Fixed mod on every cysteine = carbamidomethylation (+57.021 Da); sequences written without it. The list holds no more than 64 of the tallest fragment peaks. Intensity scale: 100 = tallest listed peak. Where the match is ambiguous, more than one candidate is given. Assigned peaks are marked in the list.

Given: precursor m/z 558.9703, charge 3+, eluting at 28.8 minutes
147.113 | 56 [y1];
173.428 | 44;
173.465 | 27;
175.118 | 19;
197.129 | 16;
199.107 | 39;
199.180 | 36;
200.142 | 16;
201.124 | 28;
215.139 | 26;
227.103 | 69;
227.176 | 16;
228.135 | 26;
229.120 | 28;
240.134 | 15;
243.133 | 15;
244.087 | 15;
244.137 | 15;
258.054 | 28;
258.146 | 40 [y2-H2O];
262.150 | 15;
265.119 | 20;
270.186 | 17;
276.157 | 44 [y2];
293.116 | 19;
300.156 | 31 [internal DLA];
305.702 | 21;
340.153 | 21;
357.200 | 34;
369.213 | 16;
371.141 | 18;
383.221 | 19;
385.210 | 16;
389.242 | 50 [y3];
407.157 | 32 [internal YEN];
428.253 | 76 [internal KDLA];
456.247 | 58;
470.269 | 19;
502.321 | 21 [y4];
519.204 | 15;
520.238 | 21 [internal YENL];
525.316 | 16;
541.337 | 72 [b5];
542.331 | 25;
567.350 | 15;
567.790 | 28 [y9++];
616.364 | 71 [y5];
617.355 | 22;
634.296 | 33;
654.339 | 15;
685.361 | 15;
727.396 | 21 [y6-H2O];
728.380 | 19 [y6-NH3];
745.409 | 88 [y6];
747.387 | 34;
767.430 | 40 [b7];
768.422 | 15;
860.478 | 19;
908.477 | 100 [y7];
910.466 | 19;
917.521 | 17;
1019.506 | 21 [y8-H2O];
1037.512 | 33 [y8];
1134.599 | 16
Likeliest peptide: IKDLAPEYENLLEK
Chance of being right: 80%
Other possibilities: IKDLAPEYENLIEK 15%
These differ only by I and L, which have the same mass.

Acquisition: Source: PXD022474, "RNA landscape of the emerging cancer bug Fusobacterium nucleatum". The sample was obtained from Fusobacterium nucleatum subsp. nucleatum ATCC 23726. The protease here was trypsin. Spectra were acquired by HCD fragmentation; the instrument was Orbitrap Fusion.